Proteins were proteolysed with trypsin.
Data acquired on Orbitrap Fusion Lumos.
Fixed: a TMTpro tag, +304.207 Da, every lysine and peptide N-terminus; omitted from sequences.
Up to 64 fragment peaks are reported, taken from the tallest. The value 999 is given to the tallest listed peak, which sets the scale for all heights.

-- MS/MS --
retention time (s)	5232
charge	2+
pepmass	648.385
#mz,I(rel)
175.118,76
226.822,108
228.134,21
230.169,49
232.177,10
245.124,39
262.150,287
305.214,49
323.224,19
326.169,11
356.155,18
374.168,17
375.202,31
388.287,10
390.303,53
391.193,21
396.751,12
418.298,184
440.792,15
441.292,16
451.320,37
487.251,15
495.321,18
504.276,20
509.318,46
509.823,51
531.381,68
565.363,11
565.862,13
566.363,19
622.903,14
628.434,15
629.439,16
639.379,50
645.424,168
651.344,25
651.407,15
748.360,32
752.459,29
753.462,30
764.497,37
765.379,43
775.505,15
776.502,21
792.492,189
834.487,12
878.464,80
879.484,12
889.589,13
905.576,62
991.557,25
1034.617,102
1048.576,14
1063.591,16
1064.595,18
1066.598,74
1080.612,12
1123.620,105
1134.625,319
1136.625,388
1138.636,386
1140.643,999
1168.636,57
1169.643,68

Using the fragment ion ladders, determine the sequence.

Neutral precursor mass: 1294.755 Da, from m/z 648.385 at charge 2+.

The y-ion series, read from the C-terminus, with a start of 19.018 (water plus a proton):
y1 175.118: +156.100 = R
y2 262.150: +87.032 = S
y3 391.193: +129.043 = E
y4 504.276: +113.083 = L/I
y5 651.344: +147.068 = F
y6 765.379: +114.035 = N
y7 878.464: +113.085 = L/I
Subtracting the last y ion from MH+: 417.30 = L/I with the terminal +304.21

b ladder (N-terminus first), start = proton (1.007):
b1 418.298: +417.291 = L/I with the terminal +304.21
b2 531.381: +113.083 = L/I
b3 645.424: +114.043 = N
b4 792.492: +147.068 = F
b5 905.576: +113.084 = L/I
b6 1034.617: +129.041 = E
Remaining mass between the last b ion and MH+ - H2O: 243.14 = a gap that fits R + S (order open)

matched_peptide = LLNFLESR; calculated_mass = 1294.757 Da. Note that the steps do not separate L from I.

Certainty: very strong
Assignments:
262.150,y2
792.492,b4
418.298,b1
645.424,b3
1034.617,b6
878.464,y7
175.118,y1
531.381,b2
905.576,b5
390.303,a1
639.379,precursor-H2O 2+
305.214,cleaved tag
765.379,y6
245.124,y2-NH3
764.497,a4
748.360,y6-NH3
375.202,internal LNF
651.344,y5
391.193,y3
504.276,y4
374.168,y3-NH3
487.251,y4-NH3